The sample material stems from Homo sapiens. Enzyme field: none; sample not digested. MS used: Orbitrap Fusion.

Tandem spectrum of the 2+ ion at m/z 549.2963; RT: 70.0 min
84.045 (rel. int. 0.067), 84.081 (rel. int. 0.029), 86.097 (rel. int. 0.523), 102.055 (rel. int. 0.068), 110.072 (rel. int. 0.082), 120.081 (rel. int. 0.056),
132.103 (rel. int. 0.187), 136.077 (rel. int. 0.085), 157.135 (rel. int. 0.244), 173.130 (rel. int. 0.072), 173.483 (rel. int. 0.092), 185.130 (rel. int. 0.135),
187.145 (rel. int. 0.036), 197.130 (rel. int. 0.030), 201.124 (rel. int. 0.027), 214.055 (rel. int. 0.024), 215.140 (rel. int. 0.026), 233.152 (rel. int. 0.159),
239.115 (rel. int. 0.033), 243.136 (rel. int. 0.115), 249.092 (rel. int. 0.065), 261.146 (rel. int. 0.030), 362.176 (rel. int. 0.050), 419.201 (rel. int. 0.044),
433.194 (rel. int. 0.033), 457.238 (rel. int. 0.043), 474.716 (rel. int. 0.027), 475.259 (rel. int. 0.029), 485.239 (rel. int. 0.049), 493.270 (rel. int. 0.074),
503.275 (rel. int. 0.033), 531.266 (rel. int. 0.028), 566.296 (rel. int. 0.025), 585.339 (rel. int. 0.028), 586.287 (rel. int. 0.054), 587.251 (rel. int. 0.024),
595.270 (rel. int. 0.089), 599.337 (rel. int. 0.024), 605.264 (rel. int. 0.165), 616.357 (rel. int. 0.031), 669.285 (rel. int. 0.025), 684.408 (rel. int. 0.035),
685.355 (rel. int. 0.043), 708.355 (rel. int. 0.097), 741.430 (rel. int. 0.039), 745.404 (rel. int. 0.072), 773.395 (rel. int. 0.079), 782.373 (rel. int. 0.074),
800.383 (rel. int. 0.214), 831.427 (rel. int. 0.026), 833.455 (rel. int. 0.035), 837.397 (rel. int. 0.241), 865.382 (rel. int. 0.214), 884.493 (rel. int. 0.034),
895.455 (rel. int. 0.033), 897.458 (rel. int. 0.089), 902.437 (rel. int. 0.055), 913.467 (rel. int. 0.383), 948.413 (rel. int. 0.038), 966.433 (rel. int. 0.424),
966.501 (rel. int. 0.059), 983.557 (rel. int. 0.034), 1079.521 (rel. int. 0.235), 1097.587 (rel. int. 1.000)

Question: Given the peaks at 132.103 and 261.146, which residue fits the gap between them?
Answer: Spacing 129.043 -> glutamate (E), residue mass 129.043.

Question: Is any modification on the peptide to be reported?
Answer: None to report.

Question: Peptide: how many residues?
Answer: Peptide length = 10 residues.

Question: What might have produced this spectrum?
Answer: ALLDVTHSEL, probability 99%

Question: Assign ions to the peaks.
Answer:
m/z 84.05: imm. E-H2O
m/z 86.10: imm. L/I
m/z 102.06: imm. E
m/z 110.07: imm. H
m/z 132.10: y1+
m/z 157.14: a2+
m/z 185.13: b2+
m/z 243.14: y2-H2O+
m/z 261.15: y2+
m/z 457.24: y8++
m/z 485.24: y4+
m/z 586.29: y5+
m/z 685.36: y6+
m/z 782.37: y7-H2O+
m/z 800.38: y7+
m/z 895.46: y8-H2O+
m/z 913.47: y8+
m/z 966.50: b9+
m/z 1097.59: precursor+

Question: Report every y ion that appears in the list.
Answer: y1, y2, y4, y5, y6, y7 and y8.

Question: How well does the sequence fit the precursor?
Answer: The calculated m/z equals 549.2955; accordingly, the error equals +1.5 ppm.